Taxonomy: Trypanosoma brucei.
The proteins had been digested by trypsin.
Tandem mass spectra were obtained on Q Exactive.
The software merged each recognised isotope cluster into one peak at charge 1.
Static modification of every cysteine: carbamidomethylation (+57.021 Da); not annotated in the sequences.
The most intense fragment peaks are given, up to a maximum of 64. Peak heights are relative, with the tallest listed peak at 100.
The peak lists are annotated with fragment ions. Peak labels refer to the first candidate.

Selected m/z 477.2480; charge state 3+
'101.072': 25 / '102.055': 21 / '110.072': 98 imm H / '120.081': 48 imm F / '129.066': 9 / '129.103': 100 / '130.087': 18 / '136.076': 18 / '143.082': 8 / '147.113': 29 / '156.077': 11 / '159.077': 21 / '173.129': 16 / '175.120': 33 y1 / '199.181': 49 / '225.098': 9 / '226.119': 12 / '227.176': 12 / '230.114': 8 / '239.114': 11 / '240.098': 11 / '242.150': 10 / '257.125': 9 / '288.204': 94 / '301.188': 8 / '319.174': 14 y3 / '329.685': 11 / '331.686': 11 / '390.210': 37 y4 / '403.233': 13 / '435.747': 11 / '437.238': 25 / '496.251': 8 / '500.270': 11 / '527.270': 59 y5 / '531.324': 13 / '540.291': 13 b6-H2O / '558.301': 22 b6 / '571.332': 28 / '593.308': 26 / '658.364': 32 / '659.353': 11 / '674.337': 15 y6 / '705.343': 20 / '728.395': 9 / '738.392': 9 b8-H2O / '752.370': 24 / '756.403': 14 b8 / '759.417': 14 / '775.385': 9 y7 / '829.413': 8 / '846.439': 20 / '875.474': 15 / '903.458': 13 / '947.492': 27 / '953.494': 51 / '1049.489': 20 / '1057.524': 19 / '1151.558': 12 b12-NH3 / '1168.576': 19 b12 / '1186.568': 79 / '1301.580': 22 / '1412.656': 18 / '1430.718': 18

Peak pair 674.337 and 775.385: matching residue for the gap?
They sit 101.048 apart, and that matches threonine (T) (residue mass 101.048).

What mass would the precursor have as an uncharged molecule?
It is 1428.722 Da, since (m/z − 1.00728) × 3 gives that value.

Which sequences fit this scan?
1. VRGGSTPTFHAGSR	99%